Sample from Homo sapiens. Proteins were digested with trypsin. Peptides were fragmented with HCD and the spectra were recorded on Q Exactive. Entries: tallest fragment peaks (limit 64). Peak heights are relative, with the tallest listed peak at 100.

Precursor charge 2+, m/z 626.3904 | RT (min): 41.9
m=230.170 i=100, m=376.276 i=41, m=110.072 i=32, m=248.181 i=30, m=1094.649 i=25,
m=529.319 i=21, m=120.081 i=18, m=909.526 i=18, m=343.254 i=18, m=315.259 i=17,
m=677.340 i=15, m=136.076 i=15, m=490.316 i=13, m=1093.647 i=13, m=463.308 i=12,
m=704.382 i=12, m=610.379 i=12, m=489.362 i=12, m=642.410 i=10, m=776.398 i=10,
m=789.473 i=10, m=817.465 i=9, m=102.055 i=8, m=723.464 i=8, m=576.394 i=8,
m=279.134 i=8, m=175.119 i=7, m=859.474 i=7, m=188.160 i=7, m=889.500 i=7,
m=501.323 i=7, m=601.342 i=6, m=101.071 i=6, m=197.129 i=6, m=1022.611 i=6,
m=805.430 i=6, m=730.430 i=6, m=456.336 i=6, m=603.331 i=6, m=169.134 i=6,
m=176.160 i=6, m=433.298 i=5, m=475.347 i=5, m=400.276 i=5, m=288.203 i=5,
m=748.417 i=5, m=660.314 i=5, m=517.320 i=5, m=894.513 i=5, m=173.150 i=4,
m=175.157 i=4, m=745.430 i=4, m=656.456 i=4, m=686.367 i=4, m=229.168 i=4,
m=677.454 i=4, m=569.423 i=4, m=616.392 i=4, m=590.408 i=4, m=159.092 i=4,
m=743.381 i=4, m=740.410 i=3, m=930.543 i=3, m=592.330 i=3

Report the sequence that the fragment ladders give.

At charge 2+, a precursor m/z of 626.3904 gives a neutral mass of 1250.766 Da.

y series from the C-terminal end, starting value H2O + H+ (19.018):
y1 376.276: +357.258 = K(+229.16)
y2 463.308: +87.032 = S
y3 610.379: +147.071 = F
y4 723.464: +113.085 = L/I
y? 909.526: +186.062 = possibly W, or A + D, or E + G
Subtract the last y ion from the whole peptide (MH+): 342.25 = L/I with the terminal +229.16

b ladder (N-terminus first), start = proton (1.007):
b1 343.254: +342.247 = L/I with the terminal +229.16
b2 400.276: +57.022 = G
b3 529.319: +129.043 = E
b5 789.473: +260.154 = possibly F + L/I
Gap from the last b ion to MH+ - H2O: 444.29 = possibly K(+229.16) + S

Result: [TMT6plex]-IGELFSK[TMT6plex], 1250.764 Da (calculated). Caveat: nothing in these steps tells L from I.

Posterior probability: 99%
Explained peaks:
| m/z | ion |
|---|---|
| 102.055 | imm E |
| 120.081 | imm F |
| 230.170 | tag ion |
| 315.259 | a1 |
| 343.254 | b1 |
| 376.276 | y1 |
| 400.276 | b2 |
| 463.308 | y2 |
| 501.323 | a3 |
| 529.319 | b3 |
| 610.379 | y3 |
| 723.464 | y4 |
| 789.473 | b5 |
| 909.526 | y6 |